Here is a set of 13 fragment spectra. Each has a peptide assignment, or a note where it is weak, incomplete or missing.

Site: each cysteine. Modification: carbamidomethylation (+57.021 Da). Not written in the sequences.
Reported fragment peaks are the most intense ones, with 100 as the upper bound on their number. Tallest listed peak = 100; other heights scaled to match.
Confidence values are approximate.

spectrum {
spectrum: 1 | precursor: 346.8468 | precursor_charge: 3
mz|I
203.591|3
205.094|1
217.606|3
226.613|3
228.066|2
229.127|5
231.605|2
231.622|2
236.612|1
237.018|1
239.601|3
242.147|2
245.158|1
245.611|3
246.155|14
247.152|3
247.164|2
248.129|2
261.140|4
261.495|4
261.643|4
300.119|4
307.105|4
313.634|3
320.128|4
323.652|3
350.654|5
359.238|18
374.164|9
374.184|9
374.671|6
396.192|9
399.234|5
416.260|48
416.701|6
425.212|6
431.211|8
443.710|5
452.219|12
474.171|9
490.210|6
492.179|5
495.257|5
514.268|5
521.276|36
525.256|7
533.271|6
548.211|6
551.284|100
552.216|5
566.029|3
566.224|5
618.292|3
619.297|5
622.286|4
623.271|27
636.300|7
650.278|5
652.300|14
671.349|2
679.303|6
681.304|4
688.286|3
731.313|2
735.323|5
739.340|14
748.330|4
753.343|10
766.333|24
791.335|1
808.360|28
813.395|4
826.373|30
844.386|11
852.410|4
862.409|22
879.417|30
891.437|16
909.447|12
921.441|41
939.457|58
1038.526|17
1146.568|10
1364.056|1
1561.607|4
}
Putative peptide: VLSIGDGIAR plus a calcium ion in place of two protons (+37.947 Da), site not determined, 90%
Observed mass: 1037.519 Da
Fragment annotation: {"y2-NH3": 229.127, "y2": 246.155, "y6^2": 313.634, "y3": 359.238, "y4-NH3": 399.234, "y4": 416.260, "y5-NH3": 552.216, "b6": 623.271, "y7": 739.340, "y8-H2O": 808.360, "y8": 826.373, "y9-H2O": 921.441, "y9": 939.457, "precursor": 1038.526}

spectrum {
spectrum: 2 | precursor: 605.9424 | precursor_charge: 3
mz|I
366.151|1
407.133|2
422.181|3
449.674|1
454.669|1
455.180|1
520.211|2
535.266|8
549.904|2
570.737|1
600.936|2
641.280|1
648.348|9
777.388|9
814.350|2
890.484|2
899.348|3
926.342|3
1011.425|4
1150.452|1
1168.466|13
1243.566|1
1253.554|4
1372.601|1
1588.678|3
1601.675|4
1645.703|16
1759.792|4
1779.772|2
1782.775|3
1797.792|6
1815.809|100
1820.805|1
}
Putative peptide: GLGTDEDSLIEIICSR and a calcium ion in place of two protons (+37.947 Da), position not fixed by the fragments, 90%
Observed mass: 1814.805 Da
Fragment annotation: {"y3": 422.181, "y4": 535.266, "y5": 648.348, "y6": 777.388, "y14-H2O^2": 814.350, "y7": 890.484, "b9": 926.342, "b11-H2O": 1150.452, "b11": 1168.466, "y10": 1243.566, "y11": 1372.601, "y13": 1588.678, "y14": 1645.703, "precursor": 1815.809}

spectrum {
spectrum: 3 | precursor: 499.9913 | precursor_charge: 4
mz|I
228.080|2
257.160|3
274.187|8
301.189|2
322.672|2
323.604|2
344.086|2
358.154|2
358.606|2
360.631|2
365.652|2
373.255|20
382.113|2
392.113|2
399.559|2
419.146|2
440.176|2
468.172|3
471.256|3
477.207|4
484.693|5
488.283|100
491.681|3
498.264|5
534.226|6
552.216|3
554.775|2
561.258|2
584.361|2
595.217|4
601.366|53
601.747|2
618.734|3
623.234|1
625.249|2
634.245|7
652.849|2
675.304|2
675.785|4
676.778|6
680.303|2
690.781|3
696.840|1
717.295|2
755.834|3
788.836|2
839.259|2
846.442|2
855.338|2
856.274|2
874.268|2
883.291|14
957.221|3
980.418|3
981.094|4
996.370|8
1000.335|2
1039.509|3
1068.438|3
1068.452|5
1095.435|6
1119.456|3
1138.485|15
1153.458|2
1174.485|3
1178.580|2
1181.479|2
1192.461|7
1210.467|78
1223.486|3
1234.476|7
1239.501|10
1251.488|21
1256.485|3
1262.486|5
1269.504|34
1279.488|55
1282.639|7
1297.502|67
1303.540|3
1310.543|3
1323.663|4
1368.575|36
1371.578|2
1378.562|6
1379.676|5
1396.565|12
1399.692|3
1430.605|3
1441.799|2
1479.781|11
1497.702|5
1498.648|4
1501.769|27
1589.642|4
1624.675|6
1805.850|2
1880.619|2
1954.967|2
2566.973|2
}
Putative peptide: GHYTEGAELVDSVLDVVR, carrying a potassium ion in place of a proton (+37.956 Da) at an undetermined site, 90%
Observed mass: 1995.936 Da
Fragment annotation: {"y2-NH3": 257.160, "y2": 274.187, "y5^2": 301.189, "b3": 358.154, "y3": 373.255, "y4-NH3": 471.256, "y4": 488.283, "y5": 601.366, "b8": 883.291, "b9": 996.370, "b10": 1095.435, "b11-H2O": 1192.461, "b11": 1210.467, "a12": 1269.504, "b12-H2O": 1279.488, "b12": 1297.502, "a13": 1368.575, "b13-H2O": 1378.562, "b13": 1396.565, "b15": 1624.675}

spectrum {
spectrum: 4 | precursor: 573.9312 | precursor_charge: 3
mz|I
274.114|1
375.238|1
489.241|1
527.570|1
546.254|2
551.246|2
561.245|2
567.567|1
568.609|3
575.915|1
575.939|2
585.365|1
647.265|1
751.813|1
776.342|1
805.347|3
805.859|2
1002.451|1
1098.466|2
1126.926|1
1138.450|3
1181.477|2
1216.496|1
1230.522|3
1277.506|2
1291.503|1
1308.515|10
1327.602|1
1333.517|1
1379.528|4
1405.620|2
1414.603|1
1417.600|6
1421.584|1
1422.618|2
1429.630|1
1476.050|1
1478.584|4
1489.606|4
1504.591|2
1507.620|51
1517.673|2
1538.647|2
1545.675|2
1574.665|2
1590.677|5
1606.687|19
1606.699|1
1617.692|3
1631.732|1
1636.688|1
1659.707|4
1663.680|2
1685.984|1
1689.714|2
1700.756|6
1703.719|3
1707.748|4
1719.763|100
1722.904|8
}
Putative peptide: unknown
Observed mass: 1718.772 Da

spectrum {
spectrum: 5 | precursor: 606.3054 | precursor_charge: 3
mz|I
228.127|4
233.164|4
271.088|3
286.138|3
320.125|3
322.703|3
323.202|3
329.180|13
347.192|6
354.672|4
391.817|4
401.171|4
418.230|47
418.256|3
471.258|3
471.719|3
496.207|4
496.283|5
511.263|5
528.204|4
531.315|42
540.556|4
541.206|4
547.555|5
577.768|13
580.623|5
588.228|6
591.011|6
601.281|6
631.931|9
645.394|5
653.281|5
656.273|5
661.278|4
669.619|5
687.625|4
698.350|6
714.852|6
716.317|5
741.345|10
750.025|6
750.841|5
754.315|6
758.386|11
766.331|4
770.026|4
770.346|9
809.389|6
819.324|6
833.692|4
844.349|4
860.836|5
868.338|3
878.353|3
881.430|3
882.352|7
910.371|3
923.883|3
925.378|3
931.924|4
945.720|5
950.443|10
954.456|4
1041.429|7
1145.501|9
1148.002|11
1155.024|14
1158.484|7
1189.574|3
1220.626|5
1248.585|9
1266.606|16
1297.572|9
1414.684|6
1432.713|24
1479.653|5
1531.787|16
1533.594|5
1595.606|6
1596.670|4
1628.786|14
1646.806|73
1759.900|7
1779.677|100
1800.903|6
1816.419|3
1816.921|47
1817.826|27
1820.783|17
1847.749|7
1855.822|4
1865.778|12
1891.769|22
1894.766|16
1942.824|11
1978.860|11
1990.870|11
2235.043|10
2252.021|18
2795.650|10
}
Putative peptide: no peptide assigned
Observed mass: 1815.894 Da

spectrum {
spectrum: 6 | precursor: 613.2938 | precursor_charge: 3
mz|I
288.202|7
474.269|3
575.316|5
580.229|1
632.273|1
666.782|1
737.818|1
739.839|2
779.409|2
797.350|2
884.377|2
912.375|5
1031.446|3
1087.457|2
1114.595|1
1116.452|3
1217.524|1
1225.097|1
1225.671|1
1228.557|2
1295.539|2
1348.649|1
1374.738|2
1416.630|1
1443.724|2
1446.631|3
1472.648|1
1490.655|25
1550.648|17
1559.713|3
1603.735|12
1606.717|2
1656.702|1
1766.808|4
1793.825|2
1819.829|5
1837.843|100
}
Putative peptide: AYLPVNESFGFTADLR, carrying a potassium ion in place of a proton (+37.956 Da) at an undetermined site, 90%
Observed mass: 1836.860 Da
Fragment annotation: {"y2": 288.202, "y4": 474.269, "y5": 575.316, "y7": 779.409, "b8": 912.375, "y13-H2O": 1472.648, "y13": 1490.655, "b14": 1550.648, "y14": 1603.735, "y15": 1766.808, "precursor": 1837.843}

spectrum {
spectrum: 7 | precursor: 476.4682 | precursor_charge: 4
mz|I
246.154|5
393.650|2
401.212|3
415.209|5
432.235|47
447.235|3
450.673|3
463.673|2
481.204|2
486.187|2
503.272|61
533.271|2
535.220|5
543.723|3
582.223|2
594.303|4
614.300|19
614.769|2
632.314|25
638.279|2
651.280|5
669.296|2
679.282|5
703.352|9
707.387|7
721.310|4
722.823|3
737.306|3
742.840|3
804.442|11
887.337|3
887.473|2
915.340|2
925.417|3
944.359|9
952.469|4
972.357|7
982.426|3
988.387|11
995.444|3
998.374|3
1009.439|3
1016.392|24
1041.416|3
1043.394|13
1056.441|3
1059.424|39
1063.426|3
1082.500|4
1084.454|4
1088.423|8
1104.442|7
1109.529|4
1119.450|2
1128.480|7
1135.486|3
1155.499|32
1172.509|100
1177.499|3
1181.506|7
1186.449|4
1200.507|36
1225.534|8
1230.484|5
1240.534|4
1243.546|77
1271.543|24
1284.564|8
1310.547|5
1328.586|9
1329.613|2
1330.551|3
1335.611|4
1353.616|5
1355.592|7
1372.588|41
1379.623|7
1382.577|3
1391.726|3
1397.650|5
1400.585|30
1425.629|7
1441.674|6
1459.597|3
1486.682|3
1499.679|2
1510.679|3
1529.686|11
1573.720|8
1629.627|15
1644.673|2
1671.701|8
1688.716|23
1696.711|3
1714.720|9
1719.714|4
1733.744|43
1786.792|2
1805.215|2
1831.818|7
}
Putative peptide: none found
Observed mass: 1901.844 Da

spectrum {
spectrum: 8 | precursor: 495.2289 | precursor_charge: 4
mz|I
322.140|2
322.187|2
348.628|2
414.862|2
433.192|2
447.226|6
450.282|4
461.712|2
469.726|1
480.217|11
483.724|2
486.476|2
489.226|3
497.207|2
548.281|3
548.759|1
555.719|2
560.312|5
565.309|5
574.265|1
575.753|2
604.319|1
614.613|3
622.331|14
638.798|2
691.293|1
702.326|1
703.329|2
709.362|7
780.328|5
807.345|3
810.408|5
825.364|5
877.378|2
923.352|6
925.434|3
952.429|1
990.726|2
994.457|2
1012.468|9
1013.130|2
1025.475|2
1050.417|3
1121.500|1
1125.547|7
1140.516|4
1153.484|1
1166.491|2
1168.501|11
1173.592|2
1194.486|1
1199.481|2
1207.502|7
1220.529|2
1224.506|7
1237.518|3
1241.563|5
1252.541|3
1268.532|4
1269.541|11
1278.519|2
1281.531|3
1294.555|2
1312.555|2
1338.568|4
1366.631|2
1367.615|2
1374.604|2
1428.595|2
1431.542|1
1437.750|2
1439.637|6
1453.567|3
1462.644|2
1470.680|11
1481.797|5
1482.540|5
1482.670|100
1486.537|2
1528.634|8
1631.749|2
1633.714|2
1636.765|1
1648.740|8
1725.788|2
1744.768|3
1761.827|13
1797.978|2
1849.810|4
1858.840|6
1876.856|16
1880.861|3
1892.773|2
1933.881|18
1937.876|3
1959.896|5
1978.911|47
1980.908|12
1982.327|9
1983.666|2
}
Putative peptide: unknown
Observed mass: 1976.886 Da

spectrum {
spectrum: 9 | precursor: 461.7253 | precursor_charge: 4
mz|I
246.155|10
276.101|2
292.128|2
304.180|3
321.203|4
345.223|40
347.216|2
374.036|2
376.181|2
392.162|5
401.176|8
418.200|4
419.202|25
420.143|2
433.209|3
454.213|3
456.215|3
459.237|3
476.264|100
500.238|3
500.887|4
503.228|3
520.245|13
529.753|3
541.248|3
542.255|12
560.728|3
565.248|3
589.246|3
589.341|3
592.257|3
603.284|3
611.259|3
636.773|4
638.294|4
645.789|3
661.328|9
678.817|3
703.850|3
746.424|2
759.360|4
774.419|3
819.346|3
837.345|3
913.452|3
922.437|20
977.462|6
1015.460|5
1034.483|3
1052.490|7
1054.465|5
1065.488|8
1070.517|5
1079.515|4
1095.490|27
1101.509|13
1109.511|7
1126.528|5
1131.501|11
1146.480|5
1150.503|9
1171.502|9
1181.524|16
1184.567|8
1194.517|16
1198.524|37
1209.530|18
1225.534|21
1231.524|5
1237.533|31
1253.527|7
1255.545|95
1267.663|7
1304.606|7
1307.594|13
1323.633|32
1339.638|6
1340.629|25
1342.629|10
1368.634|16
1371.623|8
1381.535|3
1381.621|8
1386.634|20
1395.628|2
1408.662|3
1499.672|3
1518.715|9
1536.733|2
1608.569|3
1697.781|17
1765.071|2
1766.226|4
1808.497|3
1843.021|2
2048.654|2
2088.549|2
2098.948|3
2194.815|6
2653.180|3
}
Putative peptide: RFDEILEASDGIMVAR and a sodium ion in place of a proton (+21.982 Da), position not fixed by the fragments, 90%
Observed mass: 1842.872 Da
Fragment annotation: {"y2": 246.155, "b2": 304.180, "y3": 345.223, "b3": 419.202, "b7-H2O^2": 454.213, "y4-NH3": 459.237, "y4": 476.264, "b9^2": 542.255, "y5": 589.341, "b5": 661.328, "b6": 774.419, "b9-H2O": 1065.488, "b10": 1198.524, "b11-H2O": 1237.533, "b11": 1255.545, "b12": 1368.634, "y13-NH3": 1408.662, "b13": 1499.672}

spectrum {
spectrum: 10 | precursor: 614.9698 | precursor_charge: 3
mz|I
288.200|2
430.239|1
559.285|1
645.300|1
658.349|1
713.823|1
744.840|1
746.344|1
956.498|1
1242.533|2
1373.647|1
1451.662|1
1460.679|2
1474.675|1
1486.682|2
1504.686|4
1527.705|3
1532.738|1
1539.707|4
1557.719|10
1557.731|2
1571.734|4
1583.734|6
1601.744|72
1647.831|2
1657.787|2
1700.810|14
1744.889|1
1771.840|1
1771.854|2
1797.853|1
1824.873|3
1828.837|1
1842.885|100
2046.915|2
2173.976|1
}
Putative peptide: AAVPSGASTGIYEALELR and a calcium ion in place of two protons (+37.947 Da), position not fixed by the fragments, 40%
Observed mass: 1841.888 Da
Fragment annotation: {"y2": 288.200, "y11^2": 645.300, "b13": 1242.533, "y14-H2O": 1486.682, "y14": 1504.686, "y15-H2O": 1583.734, "y15": 1601.744, "y16": 1700.810, "y17": 1771.854, "precursor": 1842.885}

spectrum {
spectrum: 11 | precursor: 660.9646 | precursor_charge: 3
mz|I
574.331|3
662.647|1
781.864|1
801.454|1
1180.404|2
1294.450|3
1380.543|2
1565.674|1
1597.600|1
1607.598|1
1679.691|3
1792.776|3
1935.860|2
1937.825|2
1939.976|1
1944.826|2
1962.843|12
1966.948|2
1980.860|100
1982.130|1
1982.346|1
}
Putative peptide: TSIDAYDNFDNISLAQR and a potassium ion in place of a proton (+37.956 Da), position not fixed by the fragments, 40%
Observed mass: 1979.872 Da
Fragment annotation: {"y5": 574.331, "y7": 801.454, "b10": 1180.404, "b11": 1294.450, "y14": 1679.691, "y15": 1792.776, "precursor": 1980.860}

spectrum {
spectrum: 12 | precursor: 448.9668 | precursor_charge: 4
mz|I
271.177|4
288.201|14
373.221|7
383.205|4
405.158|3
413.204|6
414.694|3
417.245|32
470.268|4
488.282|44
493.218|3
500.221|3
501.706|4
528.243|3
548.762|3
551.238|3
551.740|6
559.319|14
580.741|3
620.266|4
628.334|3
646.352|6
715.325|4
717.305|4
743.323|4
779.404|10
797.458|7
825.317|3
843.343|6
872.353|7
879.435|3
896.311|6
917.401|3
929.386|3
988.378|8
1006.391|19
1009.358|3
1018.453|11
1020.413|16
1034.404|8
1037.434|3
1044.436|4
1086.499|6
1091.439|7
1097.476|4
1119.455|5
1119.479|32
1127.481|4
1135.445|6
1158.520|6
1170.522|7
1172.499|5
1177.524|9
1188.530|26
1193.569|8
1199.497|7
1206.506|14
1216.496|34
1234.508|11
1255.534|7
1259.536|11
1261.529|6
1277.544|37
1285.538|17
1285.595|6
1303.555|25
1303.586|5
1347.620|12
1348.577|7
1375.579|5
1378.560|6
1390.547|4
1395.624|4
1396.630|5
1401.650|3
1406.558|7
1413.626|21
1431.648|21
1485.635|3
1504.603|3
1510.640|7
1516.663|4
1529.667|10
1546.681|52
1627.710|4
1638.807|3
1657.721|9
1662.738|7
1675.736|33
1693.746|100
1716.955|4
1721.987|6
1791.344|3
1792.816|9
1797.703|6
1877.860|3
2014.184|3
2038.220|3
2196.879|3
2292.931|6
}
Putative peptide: VFDKDGNGYISAAELR plus a potassium ion in place of a proton (+37.956 Da), site not determined, 90%
Observed mass: 1791.838 Da
Fragment annotation: {"y2-NH3": 271.177, "y2": 288.201, "y3": 417.245, "y4-H2O": 470.268, "y4": 488.282, "y5": 559.319, "y6-H2O": 628.334, "y6": 646.352, "a9": 1006.391, "b9": 1034.404, "a11": 1206.506, "b11-H2O": 1216.496, "b11": 1234.508, "y12-H2O": 1285.538, "y12": 1303.555, "y13-H2O": 1413.626, "y13": 1431.648, "y14-NH3": 1529.667, "y14": 1546.681, "y15-H2O": 1675.736, "y15": 1693.746, "precursor": 1792.816}

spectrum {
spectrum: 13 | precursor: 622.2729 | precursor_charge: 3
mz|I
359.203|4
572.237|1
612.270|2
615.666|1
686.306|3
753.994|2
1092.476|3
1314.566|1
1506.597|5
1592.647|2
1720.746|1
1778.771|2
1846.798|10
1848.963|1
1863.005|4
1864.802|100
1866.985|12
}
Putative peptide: SGKYDLDFKSPDDPSR plus a calcium ion in place of two protons (+37.947 Da), site not determined, 40%
Observed mass: 1863.797 Da
Fragment annotation: {"y3": 359.203, "y5-NH3": 572.237, "y6": 686.306, "b9": 1092.476, "y11": 1314.566, "b13": 1506.597, "y13": 1592.647, "y14": 1720.746, "precursor": 1864.802}

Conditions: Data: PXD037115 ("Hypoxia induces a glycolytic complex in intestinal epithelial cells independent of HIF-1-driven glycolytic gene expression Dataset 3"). Organism(s): Homo sapiens. The protease used was trypsin. The instrument was Q Exactive. Fragments with a clear isotope pattern were recalculated as singly charged ions.